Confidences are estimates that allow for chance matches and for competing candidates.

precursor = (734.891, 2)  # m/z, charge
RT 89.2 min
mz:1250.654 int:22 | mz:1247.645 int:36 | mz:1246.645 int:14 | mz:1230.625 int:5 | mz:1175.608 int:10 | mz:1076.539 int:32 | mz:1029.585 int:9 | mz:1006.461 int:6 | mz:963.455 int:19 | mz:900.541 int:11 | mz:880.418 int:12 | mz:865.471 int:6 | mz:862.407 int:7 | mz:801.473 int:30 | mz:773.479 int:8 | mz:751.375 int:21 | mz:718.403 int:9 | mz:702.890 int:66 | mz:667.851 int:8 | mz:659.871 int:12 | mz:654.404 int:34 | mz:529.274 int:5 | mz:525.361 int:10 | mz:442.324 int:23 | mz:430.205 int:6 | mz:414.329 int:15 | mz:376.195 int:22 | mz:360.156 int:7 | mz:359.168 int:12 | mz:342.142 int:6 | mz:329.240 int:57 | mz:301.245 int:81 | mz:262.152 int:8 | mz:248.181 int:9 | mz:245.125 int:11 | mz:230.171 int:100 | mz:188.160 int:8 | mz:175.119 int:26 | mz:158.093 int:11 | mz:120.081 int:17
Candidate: [TMT6plex]-VLM[Oxidation]EFVENSR
Probability: 99%
Molecular formula: C61[13C]4H106N15[15N]O20S; Matched intensity: 80%; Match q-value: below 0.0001; Protein's organism: Mus musculus
Fragment annotation: y1 = 175.12; y2 = 262.15; y3 = 376.20; y6 = 751.38; y7 = 880.42; b1 = 329.24; b2 = 442.32; b4 = 718.40; b5 = 865.47; y1-NH3 = 158.09; y2-NH3 = 245.13; y3-NH3 = 359.17; y7-H2O = 862.41; y8-CH4SO = 963.46; y9-CH4SO = 1076.54; b3-CH4SO = 525.36; b4-CH4SO = 654.40; b5-CH4SO = 801.47; b6-CH4SO = 900.54; b7-CH4SO = 1029.59; a1 = 301.25; a2 = 414.33; parent-CH4SO^2 = 702.89; Imm-F = 120.08; intact tag = 230.17

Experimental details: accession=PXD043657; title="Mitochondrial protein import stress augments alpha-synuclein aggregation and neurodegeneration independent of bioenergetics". Sample source (organism): Mus musculus. Protease used: trypsin. Analysis was carried out on Orbitrap Fusion Lumos.